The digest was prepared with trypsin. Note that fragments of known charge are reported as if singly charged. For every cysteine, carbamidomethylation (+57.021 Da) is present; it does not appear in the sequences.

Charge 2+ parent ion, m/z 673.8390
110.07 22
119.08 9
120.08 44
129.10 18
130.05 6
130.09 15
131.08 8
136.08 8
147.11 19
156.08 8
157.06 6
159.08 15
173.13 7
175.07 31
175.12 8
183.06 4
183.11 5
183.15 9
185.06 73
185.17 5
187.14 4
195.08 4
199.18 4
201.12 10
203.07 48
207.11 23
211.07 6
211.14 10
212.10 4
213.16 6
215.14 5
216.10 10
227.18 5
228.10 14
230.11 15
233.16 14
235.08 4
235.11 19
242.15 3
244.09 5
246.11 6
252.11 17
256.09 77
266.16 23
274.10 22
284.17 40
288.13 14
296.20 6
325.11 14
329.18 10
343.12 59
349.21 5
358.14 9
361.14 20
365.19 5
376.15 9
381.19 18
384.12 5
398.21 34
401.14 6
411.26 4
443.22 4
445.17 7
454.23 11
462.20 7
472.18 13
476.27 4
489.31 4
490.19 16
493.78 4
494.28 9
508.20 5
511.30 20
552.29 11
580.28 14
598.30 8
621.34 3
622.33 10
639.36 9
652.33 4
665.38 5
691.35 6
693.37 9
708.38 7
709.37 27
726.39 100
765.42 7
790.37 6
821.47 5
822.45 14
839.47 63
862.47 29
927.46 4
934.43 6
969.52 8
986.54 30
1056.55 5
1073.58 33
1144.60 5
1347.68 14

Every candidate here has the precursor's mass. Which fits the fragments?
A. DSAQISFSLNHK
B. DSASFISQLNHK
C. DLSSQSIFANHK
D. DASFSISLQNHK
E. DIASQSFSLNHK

B; DSASFISQLNHK.

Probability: 99%
Explained peaks:
110.07  imm. H
120.08  imm. F
129.10  y1-H2O
130.09  y1-NH3
131.08  int. SA-CO
147.11  y1
159.08  int. SA
173.13  int. IS-CO
175.07  a2
183.11  int. IS-H2O
185.06  b2-H2O
201.12  int. IS
203.07  b2
207.11  int. SF-CO
216.10  int. SQ
235.11  int. SF
242.15  int. QL
246.11  a3
252.11  int. NH
256.09  b3-H2O
266.16  y2-H2O
274.10  b3
284.17  y2
329.18  int. ISQ
343.12  b4-H2O
361.14  b4
365.19  int. LNH
381.19  y3-NH3
398.21  y3
443.22  int. SQLN
490.19  b5-H2O
493.78  y8++
494.28  y4-NH3
508.20  b5
511.30  y4
622.33  y5-NH3
639.36  y5
708.38  y6-H2O
709.37  y6-NH3
726.39  y6
821.47  y7-H2O
822.45  y7-NH3
839.47  y7
969.52  y8-NH3
986.54  y8
1056.55  y9-NH3
1073.58  y9
1144.60  y10